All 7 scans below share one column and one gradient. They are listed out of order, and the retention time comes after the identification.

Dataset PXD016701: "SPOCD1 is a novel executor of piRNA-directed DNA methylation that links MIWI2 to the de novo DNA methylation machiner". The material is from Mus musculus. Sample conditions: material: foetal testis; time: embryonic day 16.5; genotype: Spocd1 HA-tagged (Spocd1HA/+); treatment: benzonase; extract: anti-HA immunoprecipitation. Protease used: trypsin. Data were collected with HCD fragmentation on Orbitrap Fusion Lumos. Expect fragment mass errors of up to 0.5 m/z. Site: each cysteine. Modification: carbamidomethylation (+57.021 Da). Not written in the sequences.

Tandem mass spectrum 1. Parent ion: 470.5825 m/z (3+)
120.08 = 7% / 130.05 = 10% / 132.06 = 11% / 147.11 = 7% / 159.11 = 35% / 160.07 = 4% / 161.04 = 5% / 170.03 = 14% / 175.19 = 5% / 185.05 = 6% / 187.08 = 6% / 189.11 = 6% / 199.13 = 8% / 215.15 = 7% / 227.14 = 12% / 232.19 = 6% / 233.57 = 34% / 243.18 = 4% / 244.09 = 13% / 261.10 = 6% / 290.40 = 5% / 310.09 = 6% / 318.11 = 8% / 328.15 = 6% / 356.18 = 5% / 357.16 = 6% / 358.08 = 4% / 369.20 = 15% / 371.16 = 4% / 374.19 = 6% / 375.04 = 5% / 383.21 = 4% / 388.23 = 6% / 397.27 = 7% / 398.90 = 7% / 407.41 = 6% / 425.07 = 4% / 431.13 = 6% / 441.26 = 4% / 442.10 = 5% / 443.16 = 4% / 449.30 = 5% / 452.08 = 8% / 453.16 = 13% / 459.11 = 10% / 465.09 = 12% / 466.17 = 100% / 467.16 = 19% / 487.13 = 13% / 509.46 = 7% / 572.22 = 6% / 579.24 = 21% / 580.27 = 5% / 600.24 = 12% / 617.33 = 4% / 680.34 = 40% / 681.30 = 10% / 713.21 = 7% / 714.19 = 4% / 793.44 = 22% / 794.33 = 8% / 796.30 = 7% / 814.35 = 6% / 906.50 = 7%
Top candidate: WGMELLTLPHGR, firm
Ion assignments:
120.08 = 7% "n/a" / 130.05 = 10% "n/a" / 132.06 = 11% "n/a" / 147.11 = 7% "n/a" / 159.11 = 35% "immonium W" / 160.07 = 4% "n/a" / 161.04 = 5% "n/a" / 170.03 = 14% "n/a" / 175.19 = 5% "y1" / 185.05 = 6% "n/a" / 187.08 = 6% "n/a" / 189.11 = 6% "n/a" / 199.13 = 8% "n/a" / 215.15 = 7% "n/a" / 227.14 = 12% "n/a" / 232.19 = 6% "y2" / 233.57 = 34% "y4^2" / 243.18 = 4% "n/a" / 244.09 = 13% "b2" / 261.10 = 6% "n/a" / 290.40 = 5% "n/a" / 310.09 = 6% "n/a" / 318.11 = 8% "n/a" / 328.15 = 6% "n/a" / 356.18 = 5% "n/a" / 357.16 = 6% "n/a" / 358.08 = 4% "n/a" / 369.20 = 15% "y3" / 371.16 = 4% "n/a" / 374.19 = 6% "n/a" / 375.04 = 5% "n/a" / 383.21 = 4% "n/a" / 388.23 = 6% "n/a" / 397.27 = 7% "y7^2" / 398.90 = 7% "n/a" / 407.41 = 6% "n/a" / 425.07 = 4% "n/a" / 431.13 = 6% "n/a" / 441.26 = 4% "n/a" / 442.10 = 5% "n/a" / 443.16 = 4% "n/a" / 449.30 = 5% "n/a" / 452.08 = 8% "n/a" / 453.16 = 13% "n/a" / 459.11 = 10% "n/a" / 465.09 = 12% "n/a" / 466.17 = 100% "y4" / 467.16 = 19% "y4 isotope" / 487.13 = 13% "b4-17" / 509.46 = 7% "n/a" / 572.22 = 6% "n/a" / 579.24 = 21% "y5" / 580.27 = 5% "y5 isotope" / 600.24 = 12% "b5-17" / 617.33 = 4% "b5" / 680.34 = 40% "y6" / 681.30 = 10% "y6 isotope" / 713.21 = 7% "n/a" / 714.19 = 4% "n/a" / 793.44 = 22% "y7" / 794.33 = 8% "y7 isotope" / 796.30 = 7% "n/a" / 814.35 = 6% "n/a" / 906.50 = 7% "y8"
Retention time: 100.0 min

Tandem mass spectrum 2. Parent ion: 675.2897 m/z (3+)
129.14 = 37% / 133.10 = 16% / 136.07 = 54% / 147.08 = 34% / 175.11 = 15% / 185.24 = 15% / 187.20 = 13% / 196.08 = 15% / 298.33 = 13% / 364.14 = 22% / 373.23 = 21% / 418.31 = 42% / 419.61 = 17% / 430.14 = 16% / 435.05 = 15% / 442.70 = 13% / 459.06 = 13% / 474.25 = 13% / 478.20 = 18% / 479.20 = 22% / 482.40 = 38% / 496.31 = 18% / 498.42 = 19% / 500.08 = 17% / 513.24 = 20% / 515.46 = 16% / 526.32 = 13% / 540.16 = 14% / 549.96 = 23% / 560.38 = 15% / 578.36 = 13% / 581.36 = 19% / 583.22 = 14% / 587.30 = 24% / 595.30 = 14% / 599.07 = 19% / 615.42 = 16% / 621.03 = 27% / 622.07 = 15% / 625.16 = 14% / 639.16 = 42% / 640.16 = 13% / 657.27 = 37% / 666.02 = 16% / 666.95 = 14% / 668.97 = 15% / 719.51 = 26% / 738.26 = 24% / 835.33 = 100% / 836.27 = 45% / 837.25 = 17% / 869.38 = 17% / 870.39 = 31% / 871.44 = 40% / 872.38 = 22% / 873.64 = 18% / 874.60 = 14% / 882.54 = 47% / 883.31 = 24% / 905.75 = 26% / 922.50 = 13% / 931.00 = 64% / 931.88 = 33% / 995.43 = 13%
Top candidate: YPGRIPGQCCPVCDGCK, firm
Ion assignments:
129.14 = 37% "y1-18" / 133.10 = 16% "n/a" / 136.07 = 54% "immonium Y" / 147.08 = 34% "y1" / 175.11 = 15% "n/a" / 185.24 = 15% "n/a" / 187.20 = 13% "n/a" / 196.08 = 15% "n/a" / 298.33 = 13% "n/a" / 364.14 = 22% "y3" / 373.23 = 21% "n/a" / 418.31 = 42% "y7^2" / 419.61 = 17% "n/a" / 430.14 = 16% "n/a" / 435.05 = 15% "n/a" / 442.70 = 13% "n/a" / 459.06 = 13% "n/a" / 474.25 = 13% "b4" / 478.20 = 18% "n/a" / 479.20 = 22% "y4" / 482.40 = 38% "n/a" / 496.31 = 18% "n/a" / 498.42 = 19% "y8^2" / 500.08 = 17% "n/a" / 513.24 = 20% "n/a" / 515.46 = 16% "b9^2" / 526.32 = 13% "n/a" / 540.16 = 14% "n/a" / 549.96 = 23% "n/a" / 560.38 = 15% "n/a" / 578.36 = 13% "y9^2" / 581.36 = 19% "n/a" / 583.22 = 14% "n/a" / 587.30 = 24% "b5" / 595.30 = 14% "b10^2" / 599.07 = 19% "n/a" / 615.42 = 16% "n/a" / 621.03 = 27% "n/a" / 622.07 = 15% "n/a" / 625.16 = 14% "n/a" / 639.16 = 42% "y5" / 640.16 = 13% "y5 isotope" / 657.27 = 37% "n/a" / 666.02 = 16% "n/a" / 666.95 = 14% "n/a" / 668.97 = 15% "n/a" / 719.51 = 26% "y12^2" / 738.26 = 24% "y6" / 835.33 = 100% "y7" / 836.27 = 45% "y7 isotope" / 837.25 = 17% "n/a" / 869.38 = 17% "b8" / 870.39 = 31% "n/a" / 871.44 = 40% "n/a" / 872.38 = 22% "n/a" / 873.64 = 18% "n/a" / 874.60 = 14% "n/a" / 882.54 = 47% "y15^2" / 883.31 = 24% "n/a" / 905.75 = 26% "n/a" / 922.50 = 13% "n/a" / 931.00 = 64% "y16^2" / 931.88 = 33% "n/a" / 995.43 = 13% "y8"
Retention time: 58.9 min

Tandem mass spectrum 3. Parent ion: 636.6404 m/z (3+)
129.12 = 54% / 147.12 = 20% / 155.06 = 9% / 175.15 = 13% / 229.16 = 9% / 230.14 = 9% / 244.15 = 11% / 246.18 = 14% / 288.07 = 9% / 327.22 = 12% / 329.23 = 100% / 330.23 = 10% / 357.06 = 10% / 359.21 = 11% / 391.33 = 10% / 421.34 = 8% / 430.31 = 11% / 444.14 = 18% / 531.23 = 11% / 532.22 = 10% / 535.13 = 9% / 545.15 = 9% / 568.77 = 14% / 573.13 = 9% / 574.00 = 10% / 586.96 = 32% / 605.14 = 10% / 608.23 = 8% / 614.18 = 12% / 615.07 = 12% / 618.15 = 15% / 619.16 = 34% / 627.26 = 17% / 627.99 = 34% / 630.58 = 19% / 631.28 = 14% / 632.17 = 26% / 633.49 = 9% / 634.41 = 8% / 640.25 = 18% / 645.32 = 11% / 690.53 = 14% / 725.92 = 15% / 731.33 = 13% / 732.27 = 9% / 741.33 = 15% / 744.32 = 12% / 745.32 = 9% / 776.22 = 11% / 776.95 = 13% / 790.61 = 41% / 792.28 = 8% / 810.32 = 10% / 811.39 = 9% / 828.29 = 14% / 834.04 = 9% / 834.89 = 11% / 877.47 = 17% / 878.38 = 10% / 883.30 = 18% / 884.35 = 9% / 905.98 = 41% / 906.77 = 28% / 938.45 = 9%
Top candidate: PGSDTALTVDRTYSDPGR, firm
Ion assignments:
129.12 = 54% "n/a" / 147.12 = 20% "n/a" / 155.06 = 9% "b2" / 175.15 = 13% "y1" / 229.16 = 9% "n/a" / 230.14 = 9% "n/a" / 244.15 = 11% "n/a" / 246.18 = 14% "n/a" / 288.07 = 9% "n/a" / 327.22 = 12% "n/a" / 329.23 = 100% "y3" / 330.23 = 10% "n/a" / 357.06 = 10% "b4" / 359.21 = 11% "n/a" / 391.33 = 10% "n/a" / 421.34 = 8% "n/a" / 430.31 = 11% "n/a" / 444.14 = 18% "y4" / 531.23 = 11% "y5" / 532.22 = 10% "n/a" / 535.13 = 9% "n/a" / 545.15 = 9% "n/a" / 568.77 = 14% "n/a" / 573.13 = 9% "n/a" / 574.00 = 10% "n/a" / 586.96 = 32% "n/a" / 605.14 = 10% "n/a" / 608.23 = 8% "n/a" / 614.18 = 12% "n/a" / 615.07 = 12% "n/a" / 618.15 = 15% "n/a" / 619.16 = 34% "n/a" / 627.26 = 17% "n/a" / 627.99 = 34% "n/a" / 630.58 = 19% "n/a" / 631.28 = 14% "n/a" / 632.17 = 26% "n/a" / 633.49 = 9% "n/a" / 634.41 = 8% "n/a" / 640.25 = 18% "n/a" / 645.32 = 11% "n/a" / 690.53 = 14% "y12^2" / 725.92 = 15% "y13^2" / 731.33 = 13% "n/a" / 732.27 = 9% "n/a" / 741.33 = 15% "n/a" / 744.32 = 12% "n/a" / 745.32 = 9% "n/a" / 776.22 = 11% "n/a" / 776.95 = 13% "n/a" / 790.61 = 41% "b15^2" / 792.28 = 8% "n/a" / 810.32 = 10% "n/a" / 811.39 = 9% "n/a" / 828.29 = 14% "n/a" / 834.04 = 9% "y15^2" / 834.89 = 11% "n/a" / 877.47 = 17% "y16^2" / 878.38 = 10% "n/a" / 883.30 = 18% "n/a" / 884.35 = 9% "n/a" / 905.98 = 41% "y17^2" / 906.77 = 28% "n/a" / 938.45 = 9% "n/a"
Retention time: 62.8 min

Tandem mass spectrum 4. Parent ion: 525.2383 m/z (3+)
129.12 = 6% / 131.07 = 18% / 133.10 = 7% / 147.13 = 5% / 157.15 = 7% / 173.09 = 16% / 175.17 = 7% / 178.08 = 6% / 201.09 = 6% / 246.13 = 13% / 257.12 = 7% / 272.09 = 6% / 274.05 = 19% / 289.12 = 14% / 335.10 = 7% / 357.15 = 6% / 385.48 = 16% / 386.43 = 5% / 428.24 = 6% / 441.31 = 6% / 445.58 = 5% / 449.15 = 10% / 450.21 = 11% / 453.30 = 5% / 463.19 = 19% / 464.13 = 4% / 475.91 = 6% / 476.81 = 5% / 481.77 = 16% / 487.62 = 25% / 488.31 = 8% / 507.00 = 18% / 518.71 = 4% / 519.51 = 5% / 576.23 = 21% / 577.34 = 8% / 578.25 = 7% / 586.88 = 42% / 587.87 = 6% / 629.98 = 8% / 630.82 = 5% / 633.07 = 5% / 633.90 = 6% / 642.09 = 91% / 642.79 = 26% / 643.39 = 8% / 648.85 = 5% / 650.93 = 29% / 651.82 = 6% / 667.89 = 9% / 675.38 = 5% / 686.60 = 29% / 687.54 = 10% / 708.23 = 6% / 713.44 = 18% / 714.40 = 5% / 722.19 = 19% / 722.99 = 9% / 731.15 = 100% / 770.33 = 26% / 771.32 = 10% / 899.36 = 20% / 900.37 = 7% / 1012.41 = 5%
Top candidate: ICQCLEGHIQCR, firm
Ion assignments:
129.12 = 6% "n/a" / 131.07 = 18% "n/a" / 133.10 = 7% "n/a" / 147.13 = 5% "n/a" / 157.15 = 7% "y1-18" / 173.09 = 16% "n/a" / 175.17 = 7% "y1" / 178.08 = 6% "n/a" / 201.09 = 6% "n/a" / 246.13 = 13% "a2" / 257.12 = 7% "n/a" / 272.09 = 6% "n/a" / 274.05 = 19% "b2" / 289.12 = 14% "y4^2" / 335.10 = 7% "y2" / 357.15 = 6% "y5^2" / 385.48 = 16% "y6^2 or y9-18^3" / 386.43 = 5% "n/a" / 428.24 = 6% "n/a" / 441.31 = 6% "n/a" / 445.58 = 5% "n/a" / 449.15 = 10% "n/a" / 450.21 = 11% "y7^2" / 453.30 = 5% "n/a" / 463.19 = 19% "y3" / 464.13 = 4% "y3 isotope" / 475.91 = 6% "n/a" / 476.81 = 5% "n/a" / 481.77 = 16% "n/a" / 487.62 = 25% "y11^3" / 488.31 = 8% "n/a" / 507.00 = 18% "y8^2" / 518.71 = 4% "n/a" / 519.51 = 5% "n/a" / 576.23 = 21% "y4" / 577.34 = 8% "y4 isotope" / 578.25 = 7% "n/a" / 586.88 = 42% "y9^2" / 587.87 = 6% "n/a" / 629.98 = 8% "n/a" / 630.82 = 5% "n/a" / 633.07 = 5% "n/a" / 633.90 = 6% "n/a" / 642.09 = 91% "n/a" / 642.79 = 26% "n/a" / 643.39 = 8% "n/a" / 648.85 = 5% "n/a" / 650.93 = 29% "y10^2" / 651.82 = 6% "n/a" / 667.89 = 9% "n/a" / 675.38 = 5% "b5" / 686.60 = 29% "n/a" / 687.54 = 10% "n/a" / 708.23 = 6% "n/a" / 713.44 = 18% "y5" / 714.40 = 5% "y5 isotope" / 722.19 = 19% "n/a" / 722.99 = 9% "n/a" / 731.15 = 100% "y11^2" / 770.33 = 26% "y6" / 771.32 = 10% "y6 isotope" / 899.36 = 20% "y7" / 900.37 = 7% "y7 isotope" / 1012.41 = 5% "y8"
Retention time: 53.9 min

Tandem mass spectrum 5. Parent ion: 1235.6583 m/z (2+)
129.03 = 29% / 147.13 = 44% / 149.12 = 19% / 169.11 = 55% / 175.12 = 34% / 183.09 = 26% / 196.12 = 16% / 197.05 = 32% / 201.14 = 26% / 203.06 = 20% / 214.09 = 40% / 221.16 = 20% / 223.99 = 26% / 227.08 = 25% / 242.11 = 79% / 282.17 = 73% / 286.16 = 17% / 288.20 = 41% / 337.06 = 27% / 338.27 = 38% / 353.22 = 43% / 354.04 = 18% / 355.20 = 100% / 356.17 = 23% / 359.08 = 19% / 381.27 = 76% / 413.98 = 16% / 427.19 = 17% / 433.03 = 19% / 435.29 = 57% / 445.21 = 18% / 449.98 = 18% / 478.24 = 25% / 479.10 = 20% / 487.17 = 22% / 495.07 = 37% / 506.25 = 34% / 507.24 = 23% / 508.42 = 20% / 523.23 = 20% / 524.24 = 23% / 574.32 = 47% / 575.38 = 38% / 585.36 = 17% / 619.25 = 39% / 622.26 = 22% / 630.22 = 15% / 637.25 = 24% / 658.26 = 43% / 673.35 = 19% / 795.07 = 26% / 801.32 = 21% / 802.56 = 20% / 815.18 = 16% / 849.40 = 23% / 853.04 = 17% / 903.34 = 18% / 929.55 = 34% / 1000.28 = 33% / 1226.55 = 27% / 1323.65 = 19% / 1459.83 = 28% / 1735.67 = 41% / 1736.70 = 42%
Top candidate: QLIPALVNYSQGGEAQQVSQAIR, firm
Ion assignments:
129.03 = 29% "n/a" / 147.13 = 44% "n/a" / 149.12 = 19% "n/a" / 169.11 = 55% "n/a" / 175.12 = 34% "y1" / 183.09 = 26% "n/a" / 196.12 = 16% "n/a" / 197.05 = 32% "n/a" / 201.14 = 26% "n/a" / 203.06 = 20% "n/a" / 214.09 = 40% "a2" / 221.16 = 20% "n/a" / 223.99 = 26% "b2-18" / 227.08 = 25% "n/a" / 242.11 = 79% "b2" / 282.17 = 73% "n/a" / 286.16 = 17% "n/a" / 288.20 = 41% "y2" / 337.06 = 27% "b3-18" / 338.27 = 38% "b3-17" / 353.22 = 43% "n/a" / 354.04 = 18% "n/a" / 355.20 = 100% "b3" / 356.17 = 23% "b3 isotope" / 359.08 = 19% "y3" / 381.27 = 76% "n/a" / 413.98 = 16% "n/a" / 427.19 = 17% "n/a" / 433.03 = 19% "n/a" / 435.29 = 57% "b4-17" / 445.21 = 18% "n/a" / 449.98 = 18% "n/a" / 478.24 = 25% "n/a" / 479.10 = 20% "n/a" / 487.17 = 22% "y4" / 495.07 = 37% "n/a" / 506.25 = 34% "b5-17" / 507.24 = 23% "n/a" / 508.42 = 20% "n/a" / 523.23 = 20% "b5" / 524.24 = 23% "n/a" / 574.32 = 47% "y5" / 575.38 = 38% "n/a" / 585.36 = 17% "n/a" / 619.25 = 39% "n/a" / 622.26 = 22% "y12^2" / 630.22 = 15% "n/a" / 637.25 = 24% "n/a" / 658.26 = 43% "n/a" / 673.35 = 19% "y6" / 795.07 = 26% "n/a" / 801.32 = 21% "y7" / 802.56 = 20% "n/a" / 815.18 = 16% "n/a" / 849.40 = 23% "b8" / 853.04 = 17% "n/a" / 903.34 = 18% "n/a" / 929.55 = 34% "y8" / 1000.28 = 33% "n/a" / 1226.55 = 27% "n/a" / 1323.65 = 19% "b13-18" / 1459.83 = 28% "n/a" / 1735.67 = 41% "y16" / 1736.70 = 42% "y16 isotope"
Retention time: 108.1 min

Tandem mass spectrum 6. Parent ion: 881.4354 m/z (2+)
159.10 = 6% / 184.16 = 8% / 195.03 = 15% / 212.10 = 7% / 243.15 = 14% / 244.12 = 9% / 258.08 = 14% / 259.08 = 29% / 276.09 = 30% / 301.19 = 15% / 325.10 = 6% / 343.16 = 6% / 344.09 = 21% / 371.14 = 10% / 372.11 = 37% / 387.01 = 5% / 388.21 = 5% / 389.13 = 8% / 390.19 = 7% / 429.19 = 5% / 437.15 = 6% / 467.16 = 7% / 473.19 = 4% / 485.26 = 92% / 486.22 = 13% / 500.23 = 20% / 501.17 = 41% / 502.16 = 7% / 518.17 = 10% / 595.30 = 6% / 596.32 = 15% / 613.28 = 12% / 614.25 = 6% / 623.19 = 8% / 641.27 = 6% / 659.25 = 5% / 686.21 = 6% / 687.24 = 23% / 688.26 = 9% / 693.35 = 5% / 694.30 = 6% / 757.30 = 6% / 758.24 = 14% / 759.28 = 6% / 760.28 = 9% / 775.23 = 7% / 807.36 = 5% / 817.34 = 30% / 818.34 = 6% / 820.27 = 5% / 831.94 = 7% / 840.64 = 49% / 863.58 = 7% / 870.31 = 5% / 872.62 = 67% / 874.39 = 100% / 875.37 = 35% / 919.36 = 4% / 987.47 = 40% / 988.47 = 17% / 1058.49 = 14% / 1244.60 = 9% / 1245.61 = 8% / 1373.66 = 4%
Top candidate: QM(+15.99)IEWALGGFQPSGPK, firm
Ion assignments:
159.10 = 6% "immonium W" / 184.16 = 8% "n/a" / 195.03 = 15% "n/a" / 212.10 = 7% "n/a" / 243.15 = 14% "n/a" / 244.12 = 9% "y2" / 258.08 = 14% "b2-18" / 259.08 = 29% "b2-17" / 276.09 = 30% "b2" / 301.19 = 15% "y3" / 325.10 = 6% "n/a" / 343.16 = 6% "n/a" / 344.09 = 21% "n/a" / 371.14 = 10% "b3-18 or y4-17" / 372.11 = 37% "b3-17" / 387.01 = 5% "n/a" / 388.21 = 5% "y4" / 389.13 = 8% "b3" / 390.19 = 7% "n/a" / 429.19 = 5% "n/a" / 437.15 = 6% "n/a" / 467.16 = 7% "y5-18" / 473.19 = 4% "n/a" / 485.26 = 92% "y5" / 486.22 = 13% "y5 isotope" / 500.23 = 20% "b4-18" / 501.17 = 41% "b4-17" / 502.16 = 7% "b4-17 isotope" / 518.17 = 10% "b4" / 595.30 = 6% "y6-18" / 596.32 = 15% "y6-17" / 613.28 = 12% "y6" / 614.25 = 6% "y6 isotope" / 623.19 = 8% "n/a" / 641.27 = 6% "n/a" / 659.25 = 5% "n/a" / 686.21 = 6% "b5-18" / 687.24 = 23% "b5-17" / 688.26 = 9% "b5-17 isotope" / 693.35 = 5% "n/a" / 694.30 = 6% "n/a" / 757.30 = 6% "b6-18" / 758.24 = 14% "b6-17" / 759.28 = 6% "b6-17 isotope" / 760.28 = 9% "y7" / 775.23 = 7% "b6" / 807.36 = 5% "n/a" / 817.34 = 30% "y8" / 818.34 = 6% "y8 isotope" / 820.27 = 5% "n/a" / 831.94 = 7% "n/a" / 840.64 = 49% "n/a" / 863.58 = 7% "n/a" / 870.31 = 5% "b7-18" / 872.62 = 67% "precursor-18^2" / 874.39 = 100% "y9" / 875.37 = 35% "y9 isotope" / 919.36 = 4% "n/a" / 987.47 = 40% "y10" / 988.47 = 17% "y10 isotope" / 1058.49 = 14% "y11" / 1244.60 = 9% "y12" / 1245.61 = 8% "y12 isotope" / 1373.66 = 4% "y13"
Retention time: 104.6 min

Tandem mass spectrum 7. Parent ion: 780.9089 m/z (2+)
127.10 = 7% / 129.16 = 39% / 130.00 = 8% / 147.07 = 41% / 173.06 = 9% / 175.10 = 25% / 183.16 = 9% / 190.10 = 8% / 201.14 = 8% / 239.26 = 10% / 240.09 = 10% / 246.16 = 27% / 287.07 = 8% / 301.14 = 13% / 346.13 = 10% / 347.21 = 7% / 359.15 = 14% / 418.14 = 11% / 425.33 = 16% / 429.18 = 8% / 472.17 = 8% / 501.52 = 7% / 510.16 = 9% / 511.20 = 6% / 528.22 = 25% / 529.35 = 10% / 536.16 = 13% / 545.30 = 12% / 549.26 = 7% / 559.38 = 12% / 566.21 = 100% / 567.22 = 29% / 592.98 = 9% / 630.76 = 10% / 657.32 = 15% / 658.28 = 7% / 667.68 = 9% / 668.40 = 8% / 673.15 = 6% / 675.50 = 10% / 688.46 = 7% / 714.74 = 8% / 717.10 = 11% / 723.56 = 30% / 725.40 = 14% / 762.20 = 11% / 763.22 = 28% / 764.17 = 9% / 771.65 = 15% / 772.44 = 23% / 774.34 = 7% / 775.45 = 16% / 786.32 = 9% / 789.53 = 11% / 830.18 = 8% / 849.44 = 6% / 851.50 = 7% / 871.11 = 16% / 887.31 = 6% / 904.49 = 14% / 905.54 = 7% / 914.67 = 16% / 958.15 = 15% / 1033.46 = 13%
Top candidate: DGQKVEESESLIVK, firm
Ion assignments:
127.10 = 7% "n/a" / 129.16 = 39% "y1-18" / 130.00 = 8% "n/a" / 147.07 = 41% "y1" / 173.06 = 9% "b2" / 175.10 = 25% "n/a" / 183.16 = 9% "n/a" / 190.10 = 8% "n/a" / 201.14 = 8% "n/a" / 239.26 = 10% "n/a" / 240.09 = 10% "n/a" / 246.16 = 27% "y2" / 287.07 = 8% "n/a" / 301.14 = 13% "b3" / 346.13 = 10% "n/a" / 347.21 = 7% "n/a" / 359.15 = 14% "y3" / 418.14 = 11% "n/a" / 425.33 = 16% "n/a" / 429.18 = 8% "b4" / 472.17 = 8% "n/a" / 501.52 = 7% "n/a" / 510.16 = 9% "b5-18" / 511.20 = 6% "n/a" / 528.22 = 25% "b5" / 529.35 = 10% "b5 isotope" / 536.16 = 13% "n/a" / 545.30 = 12% "n/a" / 549.26 = 7% "n/a" / 559.38 = 12% "y5" / 566.21 = 100% "n/a" / 567.22 = 29% "n/a" / 592.98 = 9% "n/a" / 630.76 = 10% "n/a" / 657.32 = 15% "b6" / 658.28 = 7% "b6 isotope" / 667.68 = 9% "n/a" / 668.40 = 8% "n/a" / 673.15 = 6% "n/a" / 675.50 = 10% "n/a" / 688.46 = 7% "y6" / 714.74 = 8% "n/a" / 717.10 = 11% "n/a" / 723.56 = 30% "y13^2" / 725.40 = 14% "n/a" / 762.20 = 11% "n/a" / 763.22 = 28% "n/a" / 764.17 = 9% "n/a" / 771.65 = 15% "n/a" / 772.44 = 23% "n/a" / 774.34 = 7% "n/a" / 775.45 = 16% "y7" / 786.32 = 9% "b7" / 789.53 = 11% "n/a" / 830.18 = 8% "n/a" / 849.44 = 6% "n/a" / 851.50 = 7% "n/a" / 871.11 = 16% "n/a" / 887.31 = 6% "n/a" / 904.49 = 14% "y8" / 905.54 = 7% "y8 isotope" / 914.67 = 16% "n/a" / 958.15 = 15% "n/a" / 1033.46 = 13% "y9"
Retention time: 64.2 min